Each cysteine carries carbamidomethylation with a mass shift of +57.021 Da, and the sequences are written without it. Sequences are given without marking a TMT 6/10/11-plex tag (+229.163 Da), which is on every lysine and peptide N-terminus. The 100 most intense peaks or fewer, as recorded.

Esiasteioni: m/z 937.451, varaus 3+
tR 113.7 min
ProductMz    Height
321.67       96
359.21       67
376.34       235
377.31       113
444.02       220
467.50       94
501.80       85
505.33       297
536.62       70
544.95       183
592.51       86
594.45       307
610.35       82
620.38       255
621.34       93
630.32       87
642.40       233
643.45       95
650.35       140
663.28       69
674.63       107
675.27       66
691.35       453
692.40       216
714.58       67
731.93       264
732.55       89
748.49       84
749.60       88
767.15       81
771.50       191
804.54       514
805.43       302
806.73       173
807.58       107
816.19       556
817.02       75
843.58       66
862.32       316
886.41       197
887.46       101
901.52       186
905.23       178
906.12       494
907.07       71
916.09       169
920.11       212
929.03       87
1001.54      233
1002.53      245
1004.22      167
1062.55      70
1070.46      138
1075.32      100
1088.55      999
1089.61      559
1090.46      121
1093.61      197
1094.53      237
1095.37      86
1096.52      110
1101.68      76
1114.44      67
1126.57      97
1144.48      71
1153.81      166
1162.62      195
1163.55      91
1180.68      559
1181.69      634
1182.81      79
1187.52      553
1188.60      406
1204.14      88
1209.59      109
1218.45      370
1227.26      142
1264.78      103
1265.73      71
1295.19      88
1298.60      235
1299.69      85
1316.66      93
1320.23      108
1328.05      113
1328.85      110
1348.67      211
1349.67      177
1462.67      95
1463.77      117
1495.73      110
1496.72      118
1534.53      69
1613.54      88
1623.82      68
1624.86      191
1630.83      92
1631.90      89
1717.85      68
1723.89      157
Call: ENFALECSPAFQVSDDEHEK
P(correct): 0.99
Monoisotopic mass: 2809.3271 Da; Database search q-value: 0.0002; Taxon: Homo sapiens; Neutral mass: 2809.331 Da; Order not fixed by the main ion series: N2-F3, E6-C7, P9-A10
Fragment assignments: {"359.21": "b1", "376.34": "y1", "444.02": "y5++", "505.33": "y2", "594.45": "y8++", "620.38": "b3", "621.34": "b3 isotope", "642.40": "y3", "643.45": "y3 isotope", "691.35": "b4", "692.40": "b4 isotope", "731.93": "y10++", "748.49": "b11++", "771.50": "y4", "804.54": "b5", "805.43": "b5 isotope", "816.19": "y12++", "862.32": "b13++", "886.41": "y5", "887.46": "y5 isotope", "1001.54": "y6", "1004.22": "y15++", "1088.55": "y7", "1089.61": "y7 isotope", "1093.61": "b7", "1144.48": "b18-H2O++", "1153.81": "b18++", "1162.62": "b8-H2O", "1180.68": "b8", "1187.52": "y8", "1188.60": "y8 isotope", "1218.45": "b19++", "1348.67": "b10", "1349.67": "b10 isotope", "1462.67": "y10", "1495.73": "b11", "1496.72": "b11 isotope", "1623.82": "b12", "1630.83": "y12", "1631.90": "y12 isotope", "1717.85": "y13"}

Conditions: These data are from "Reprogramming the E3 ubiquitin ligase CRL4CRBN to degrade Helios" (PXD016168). The sample comes from Homo sapiens. The protease here was trypsin. The spectra come from Orbitrap Fusion Lumos, and fragmentation was by CID. The fragment scans are low resolution (about ±0.5 m/z).